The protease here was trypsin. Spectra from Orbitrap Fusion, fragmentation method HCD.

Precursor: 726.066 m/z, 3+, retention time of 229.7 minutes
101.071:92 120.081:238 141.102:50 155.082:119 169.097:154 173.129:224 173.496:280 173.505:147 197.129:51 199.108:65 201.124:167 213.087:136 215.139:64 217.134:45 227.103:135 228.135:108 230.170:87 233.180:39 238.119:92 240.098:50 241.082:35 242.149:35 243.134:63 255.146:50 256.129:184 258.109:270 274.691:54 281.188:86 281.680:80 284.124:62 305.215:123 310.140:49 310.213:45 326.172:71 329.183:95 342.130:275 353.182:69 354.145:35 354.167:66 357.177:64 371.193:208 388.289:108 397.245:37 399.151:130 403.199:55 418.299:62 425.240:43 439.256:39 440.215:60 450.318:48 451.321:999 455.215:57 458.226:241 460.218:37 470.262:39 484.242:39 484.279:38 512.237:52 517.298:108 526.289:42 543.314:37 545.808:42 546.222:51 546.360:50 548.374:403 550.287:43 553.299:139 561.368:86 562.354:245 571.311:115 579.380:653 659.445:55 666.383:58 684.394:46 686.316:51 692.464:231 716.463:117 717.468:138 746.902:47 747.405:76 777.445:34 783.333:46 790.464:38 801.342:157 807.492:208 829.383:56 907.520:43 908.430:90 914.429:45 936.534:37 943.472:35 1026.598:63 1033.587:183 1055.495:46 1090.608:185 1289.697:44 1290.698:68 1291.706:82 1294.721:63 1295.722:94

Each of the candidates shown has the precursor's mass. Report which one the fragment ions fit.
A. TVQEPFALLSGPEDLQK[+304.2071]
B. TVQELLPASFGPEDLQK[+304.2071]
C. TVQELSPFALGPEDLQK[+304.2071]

B, which is TVQELLPASFGPEDLQK[+304.2071].

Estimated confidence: 99%
Ion assignments: {"immonium Q": 101.071, "immonium F": 120.081, "int PA-CO": 141.102, "int GP": 155.082, "int PA": 169.097, "a2": 173.129, "int PE-CO": 199.108, "b2": 201.124, "int EL-CO": 215.139, "int PE": 227.103, "int VQ": 228.135, "int PAS-H2O": 238.119, "int QE-H2O": 240.098, "int LQ": 242.149, "int EL": 243.134, "int PAS": 256.129, "int QE": 258.109, "y2-NH3^2": 281.680, "int GPE": 284.124, "tag ion": 305.215, "b3": 329.183, "int PED": 342.130, "int QEL-H2O": 353.182, "int VQE": 357.177, "int QEL": 371.193, "int GPED": 399.151, "int PASF": 403.199, "b4-H2O": 440.215, "y1": 451.321, "int PEDL": 455.215, "b4": 458.226, "int PASFG": 460.218, "int VQEL": 470.262, "int QELL": 484.279, "y6^2": 517.298, "a5": 543.314, "y7^2": 545.808, "b5-H2O": 553.299, "y2-H2O": 561.368, "y2-NH3": 562.354, "b5": 571.311, "y2": 579.380, "b6-H2O": 666.383, "b6": 684.394, "y3": 692.464, "y11^2": 746.902, "y11^2 isotope": 747.405, "y4-NH3": 790.464, "y4": 807.492, "y5": 936.534, "y6": 1033.587, "y7": 1090.608}